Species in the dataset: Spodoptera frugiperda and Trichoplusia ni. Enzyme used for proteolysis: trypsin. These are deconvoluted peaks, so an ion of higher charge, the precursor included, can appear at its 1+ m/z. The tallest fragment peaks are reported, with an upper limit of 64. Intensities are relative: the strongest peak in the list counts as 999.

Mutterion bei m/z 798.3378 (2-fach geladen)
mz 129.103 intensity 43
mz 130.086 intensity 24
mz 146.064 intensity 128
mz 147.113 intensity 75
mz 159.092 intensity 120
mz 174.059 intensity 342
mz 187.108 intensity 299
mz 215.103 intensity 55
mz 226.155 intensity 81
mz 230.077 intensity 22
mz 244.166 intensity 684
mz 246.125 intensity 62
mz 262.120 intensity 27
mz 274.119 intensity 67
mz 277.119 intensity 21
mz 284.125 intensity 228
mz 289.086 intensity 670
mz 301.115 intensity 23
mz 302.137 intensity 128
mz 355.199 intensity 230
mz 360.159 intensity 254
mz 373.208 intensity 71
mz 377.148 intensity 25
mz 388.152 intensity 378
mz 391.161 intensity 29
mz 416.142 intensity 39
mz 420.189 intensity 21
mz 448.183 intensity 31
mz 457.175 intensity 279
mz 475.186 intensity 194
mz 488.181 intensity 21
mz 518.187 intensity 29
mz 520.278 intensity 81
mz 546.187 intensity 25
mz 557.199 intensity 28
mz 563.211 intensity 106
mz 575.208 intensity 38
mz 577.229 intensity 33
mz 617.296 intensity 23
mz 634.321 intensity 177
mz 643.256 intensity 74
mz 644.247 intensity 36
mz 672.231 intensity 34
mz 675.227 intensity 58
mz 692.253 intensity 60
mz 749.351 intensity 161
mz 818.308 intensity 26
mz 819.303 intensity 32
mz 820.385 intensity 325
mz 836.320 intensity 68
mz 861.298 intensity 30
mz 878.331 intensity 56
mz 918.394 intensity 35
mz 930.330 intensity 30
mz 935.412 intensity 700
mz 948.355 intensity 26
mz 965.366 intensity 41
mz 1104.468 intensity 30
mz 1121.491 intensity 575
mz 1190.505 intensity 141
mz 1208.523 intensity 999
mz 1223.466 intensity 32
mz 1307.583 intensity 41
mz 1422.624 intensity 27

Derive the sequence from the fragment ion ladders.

Precursor at m/z 798.3378 and 2+, hence neutral mass 1594.661 Da.

Starting from water plus a proton (19.018), the y series reads from the C-terminus:
y1 147.113: +128.095 = K
y2 244.166: +97.053 = P
y3 373.208: +129.042 = E
y4 520.278: +147.070 = F
y5 634.321: +114.043 = N
y6 749.351: +115.030 = D
y7 820.385: +71.034 = A
y8 935.412: +115.027 = D
y9 1121.491: +186.079 = W
y10 1208.523: +87.032 = S
y11 1307.583: +99.060 = V
y12 1422.624: +115.041 = D
From the last y ion to the intact peptide (MH+): 173.04 = M with the terminal +42.01

b ladder as read from the N-terminus, with a proton (1.007) as the base:
b1 174.059: +173.052 = M with the terminal +42.01
b2 289.086: +115.027 = D
b3 388.152: +99.066 = V
b4 475.186: +87.034 = S
b 1223.466: +748.280 = residues left unassigned
The gap from the last b ion to the whole peptide (MH+, less water) is 354.19, which corresponds to residues left unassigned

It matches (ac)-MDVSWDADNFEPK, which is 1594.661 Da by calculation.

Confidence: 0.99
Peak assignments: {"147.11": "y1 +K", "244.17": "y2 +P", "373.21": "y3 +E", "520.28": "y4 +F", "634.32": "y5 +N", "749.35": "y6 +D", "820.39": "y7 +A", "935.41": "y8 +D", "1121.49": "y9 +W", "1208.52": "y10 +S", "1307.58": "y11 +V", "1422.62": "y12 +D", "174.06": "b1 +(ac)-M", "289.09": "b2 +D", "388.15": "b3 +V", "475.19": "b4 +S", "1223.47": "b10", "129.10": "y1-H2O", "130.09": "y1-NH3", "226.16": "y2-H2O", "355.20": "y3-H2O", "617.30": "y5-NH3", "918.39": "y8-NH3", "1104.47": "y9-NH3", "1190.51": "y10-H2O", "457.18": "b4-H2O", "643.26": "b5-H2O", "146.06": "a1", "360.16": "a3", "187.11": "int(VS)", "215.10": "int(DV)", "230.08": "int(DN)", "246.13": "int(SW-CO)", "262.12": "int(NF)", "274.12": "int(SW)", "277.12": "int(FE)", "284.13": "int(DVS-H2O)", "301.12": "int(ADN)", "302.14": "int(DVS)", "377.15": "int(DNF)", "391.16": "int(NFE)", "416.14": "int(DADN)", "448.18": "int(ADNF)", "488.18": "int(WDAD)", "159.09": "W immonium"}